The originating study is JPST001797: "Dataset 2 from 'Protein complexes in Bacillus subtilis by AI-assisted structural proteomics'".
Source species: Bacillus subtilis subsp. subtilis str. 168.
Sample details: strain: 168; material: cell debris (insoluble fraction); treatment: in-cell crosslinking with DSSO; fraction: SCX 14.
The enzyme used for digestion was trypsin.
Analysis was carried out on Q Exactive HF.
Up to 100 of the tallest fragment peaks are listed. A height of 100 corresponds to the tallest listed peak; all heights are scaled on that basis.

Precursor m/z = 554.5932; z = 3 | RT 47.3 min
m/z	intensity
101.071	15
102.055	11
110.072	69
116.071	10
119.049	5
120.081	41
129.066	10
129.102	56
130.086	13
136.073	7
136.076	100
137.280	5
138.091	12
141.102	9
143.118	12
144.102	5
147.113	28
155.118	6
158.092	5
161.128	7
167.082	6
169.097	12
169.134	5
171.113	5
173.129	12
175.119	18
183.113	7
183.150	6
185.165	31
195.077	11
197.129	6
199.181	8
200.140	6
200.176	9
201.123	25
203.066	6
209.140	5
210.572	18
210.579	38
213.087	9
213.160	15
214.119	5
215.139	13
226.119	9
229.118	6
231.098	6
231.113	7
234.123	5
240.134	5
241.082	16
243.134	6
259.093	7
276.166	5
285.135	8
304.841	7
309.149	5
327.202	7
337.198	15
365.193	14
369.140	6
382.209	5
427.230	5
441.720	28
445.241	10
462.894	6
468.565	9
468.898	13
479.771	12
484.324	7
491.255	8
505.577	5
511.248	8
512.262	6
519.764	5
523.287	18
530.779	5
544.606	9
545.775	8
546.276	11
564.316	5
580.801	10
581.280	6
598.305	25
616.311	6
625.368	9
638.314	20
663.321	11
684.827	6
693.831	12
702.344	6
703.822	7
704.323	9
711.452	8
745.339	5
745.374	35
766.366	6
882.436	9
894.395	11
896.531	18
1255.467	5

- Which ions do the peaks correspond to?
  y1 = 147.113, y5 = 625.368, y8^2 = 479.771, y9^2 = 523.287, y10^2 = 580.801, y11^2 = 638.314, y12^2 = 702.344, y12^3 = 468.565, b2 = 259.093, y1-H2O = 129.102, y1-NH3 = 130.086, y12-NH3^2 = 693.831, b2-H2O = 241.082, b3-H2O = 369.140, a1 = 102.055, a2 = 231.098, Imm-Q = 101.071, Imm-H = 110.072, Imm-Y = 136.076, y12^3 13C = 468.898

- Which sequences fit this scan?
  EEQDDSGYLHELVK [0.99]